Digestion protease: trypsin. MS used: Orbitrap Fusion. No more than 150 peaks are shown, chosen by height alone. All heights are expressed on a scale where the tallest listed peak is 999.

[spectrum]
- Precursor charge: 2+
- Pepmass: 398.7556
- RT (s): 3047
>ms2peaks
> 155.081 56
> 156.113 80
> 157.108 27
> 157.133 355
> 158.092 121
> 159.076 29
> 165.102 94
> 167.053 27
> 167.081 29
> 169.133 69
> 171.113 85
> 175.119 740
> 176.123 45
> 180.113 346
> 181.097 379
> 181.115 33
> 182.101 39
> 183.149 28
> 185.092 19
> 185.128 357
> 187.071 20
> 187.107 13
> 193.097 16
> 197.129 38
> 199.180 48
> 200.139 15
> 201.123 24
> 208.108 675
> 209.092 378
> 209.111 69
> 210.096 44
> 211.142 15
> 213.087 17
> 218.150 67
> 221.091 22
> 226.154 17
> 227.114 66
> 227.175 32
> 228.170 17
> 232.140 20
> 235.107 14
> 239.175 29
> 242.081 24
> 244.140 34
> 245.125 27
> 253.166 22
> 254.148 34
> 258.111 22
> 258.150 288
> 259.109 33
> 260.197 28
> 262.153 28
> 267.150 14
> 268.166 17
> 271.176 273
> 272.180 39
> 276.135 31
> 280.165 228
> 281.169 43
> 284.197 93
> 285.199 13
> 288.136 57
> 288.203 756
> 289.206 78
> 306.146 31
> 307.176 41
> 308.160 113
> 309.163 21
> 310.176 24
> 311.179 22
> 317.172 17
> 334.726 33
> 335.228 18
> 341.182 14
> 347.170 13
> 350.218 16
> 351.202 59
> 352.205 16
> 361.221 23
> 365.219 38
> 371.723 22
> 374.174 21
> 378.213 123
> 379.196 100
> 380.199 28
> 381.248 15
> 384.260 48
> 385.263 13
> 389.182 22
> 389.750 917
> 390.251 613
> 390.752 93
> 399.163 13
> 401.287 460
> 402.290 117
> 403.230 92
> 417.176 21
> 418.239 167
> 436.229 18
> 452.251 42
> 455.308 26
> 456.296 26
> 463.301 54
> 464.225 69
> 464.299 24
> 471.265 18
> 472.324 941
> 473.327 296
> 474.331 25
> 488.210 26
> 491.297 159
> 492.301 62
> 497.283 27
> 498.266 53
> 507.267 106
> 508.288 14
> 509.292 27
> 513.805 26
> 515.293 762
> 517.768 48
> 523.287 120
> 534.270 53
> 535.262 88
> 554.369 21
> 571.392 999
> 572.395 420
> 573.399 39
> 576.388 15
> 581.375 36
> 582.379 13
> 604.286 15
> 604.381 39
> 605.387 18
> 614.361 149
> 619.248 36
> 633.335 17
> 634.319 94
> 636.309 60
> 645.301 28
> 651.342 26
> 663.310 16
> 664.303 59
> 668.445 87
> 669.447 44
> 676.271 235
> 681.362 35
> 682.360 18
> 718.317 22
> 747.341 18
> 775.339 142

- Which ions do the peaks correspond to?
  175.12 → y1 +R
288.20 → y2 +I
401.29 → y3 +I
472.32 → y4 +A
571.39 → y5 +V
668.45 → y6 +P
334.73 → y6++
157.11 → y1-H2O
158.09 → y1-NH3
271.18 → y2-NH3
384.26 → y3-NH3
554.37 → y5-NH3
208.11 → b2-H2O
209.09 → b2-NH3
307.18 → b3-H2O
308.16 → b3-NH3
378.21 → b4-H2O
379.20 → b4-NH3
491.30 → b5-H2O
604.38 → b6-H2O
389.75 → precursor-H2O++
169.13 → int PV-CO
171.11 → int VA
197.13 → int PV
199.18 → int II-CO
227.18 → int II
268.17 → int PVA
176.12 → y1 isotope
209.11 → b2-H2O isotope
210.10 → b2-NH3 isotope
272.18 → y2-NH3 isotope
289.21 → y2 isotope
309.16 → b3-NH3 isotope
335.23 → y6++ isotope
380.20 → b4-NH3 isotope
385.26 → y3-NH3 isotope
390.25 → precursor-H2O++ isotope
390.75 → precursor-H2O++ 2nd isotope
402.29 → y3 isotope
473.33 → y4 isotope
474.33 → y4 2nd isotope
492.30 → b5-H2O isotope
572.40 → y5 isotope
573.40 → y5 2nd isotope
605.39 → b6-H2O isotope
669.45 → y6 isotope

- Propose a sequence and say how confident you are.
  QPVAIIR
Reliability: 0.99
Probably co-isolated: AIVPGVSR [z=2] - b2 185.13, y2 262.15, b3 284.20, y3 361.22, b4 381.25, y4 418.24, y5 515.29, y6 614.36